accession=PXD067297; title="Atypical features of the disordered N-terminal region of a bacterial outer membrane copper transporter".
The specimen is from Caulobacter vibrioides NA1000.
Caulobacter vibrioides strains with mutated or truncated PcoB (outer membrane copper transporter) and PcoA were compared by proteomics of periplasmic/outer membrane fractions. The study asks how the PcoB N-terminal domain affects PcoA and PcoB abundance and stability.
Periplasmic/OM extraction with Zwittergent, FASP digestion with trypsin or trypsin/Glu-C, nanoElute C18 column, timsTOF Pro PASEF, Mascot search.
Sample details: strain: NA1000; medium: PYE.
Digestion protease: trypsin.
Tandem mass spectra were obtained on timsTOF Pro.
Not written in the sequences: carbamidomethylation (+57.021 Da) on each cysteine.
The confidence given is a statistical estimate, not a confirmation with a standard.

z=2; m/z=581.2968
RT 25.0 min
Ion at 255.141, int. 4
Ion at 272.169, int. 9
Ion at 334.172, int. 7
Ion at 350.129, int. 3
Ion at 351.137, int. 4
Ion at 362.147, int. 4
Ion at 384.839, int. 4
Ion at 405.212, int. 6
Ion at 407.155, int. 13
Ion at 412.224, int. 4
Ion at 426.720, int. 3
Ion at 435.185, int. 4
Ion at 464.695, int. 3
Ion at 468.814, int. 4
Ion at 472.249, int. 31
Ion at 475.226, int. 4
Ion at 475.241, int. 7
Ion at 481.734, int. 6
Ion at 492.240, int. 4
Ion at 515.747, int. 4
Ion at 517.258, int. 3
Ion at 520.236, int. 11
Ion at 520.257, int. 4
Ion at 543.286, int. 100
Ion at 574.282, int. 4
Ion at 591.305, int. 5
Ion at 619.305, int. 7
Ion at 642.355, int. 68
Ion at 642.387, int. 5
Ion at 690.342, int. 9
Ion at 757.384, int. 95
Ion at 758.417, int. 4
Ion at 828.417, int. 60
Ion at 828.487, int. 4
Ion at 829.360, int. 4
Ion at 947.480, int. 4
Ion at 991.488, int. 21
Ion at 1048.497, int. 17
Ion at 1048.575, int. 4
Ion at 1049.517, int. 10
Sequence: LGYADVAAEPR
Chance of being right: 99%
Also possible: nothing close
PTMs: none; Error: -3.0 ppm; Share of listed intensity explained: 82%; Backbone bonds with an ion: 8 of 10; Protein: Translocation and assembly module subunit TamA (CCNA_01675, A0A0H3C7Z3); Protein positions: 159-169; Observed mass: 1160.579 Da
Assigned peaks:
ion	m/z
y2-NH3	255.141
y2	272.169
b3	334.172
b4	405.212
internal GYAD	407.155
y4	472.249
a5	492.240
y10-H2O²⁺	515.747
b5	520.236
y5	543.286
b6	619.305
y6	642.355
b7	690.342
y7	757.384
y8	828.417
y9	991.488
y10	1048.497